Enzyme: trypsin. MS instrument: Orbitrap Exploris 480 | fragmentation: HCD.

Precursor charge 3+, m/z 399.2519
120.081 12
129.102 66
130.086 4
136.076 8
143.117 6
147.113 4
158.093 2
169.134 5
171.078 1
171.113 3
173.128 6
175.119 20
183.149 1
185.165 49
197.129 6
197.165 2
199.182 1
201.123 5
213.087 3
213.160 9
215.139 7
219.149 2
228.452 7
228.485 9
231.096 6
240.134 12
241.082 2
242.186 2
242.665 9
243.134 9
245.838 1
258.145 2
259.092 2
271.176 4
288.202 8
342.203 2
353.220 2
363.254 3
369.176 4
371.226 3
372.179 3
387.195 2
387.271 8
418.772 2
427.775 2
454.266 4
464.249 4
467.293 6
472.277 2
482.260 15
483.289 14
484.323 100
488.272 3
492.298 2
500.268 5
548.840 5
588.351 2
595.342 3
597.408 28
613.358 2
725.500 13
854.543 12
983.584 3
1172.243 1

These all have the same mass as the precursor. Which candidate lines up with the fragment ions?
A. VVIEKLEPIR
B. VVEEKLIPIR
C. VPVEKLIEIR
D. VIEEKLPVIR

Final answer: D, VIEEKLPVIR.

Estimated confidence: 99%
What each peak is: 158.093 = y1-NH3+, 169.134 = int PV-CO, 175.119 = y1+, 185.165 = a2+, 197.129 = int PV, 213.160 = b2+, 215.139 = int IE-CO, 231.096 = int EE-CO, 240.134 = int EK-H2O, 241.082 = int EE-H2O, 242.186 = int KL, 242.665 = y4++, 243.134 = int IE, 258.145 = int EK, 259.092 = int EE, 271.176 = y2-NH3+, 288.202 = y2+, 342.203 = b3+, 353.220 = int EKL-H2O, 363.254 = y6++, 371.226 = int EKL, 372.179 = int IEE, 387.271 = y3+, 418.772 = y7-H2O++, 427.775 = y7++, 467.293 = y4-NH3+, 483.289 = y8-H2O++, 484.323 = y4+, 492.298 = y8++, 500.268 = int IEEK, 548.840 = y9++, 597.408 = y5+, 725.500 = y6+, 854.543 = y7+, 983.584 = y8+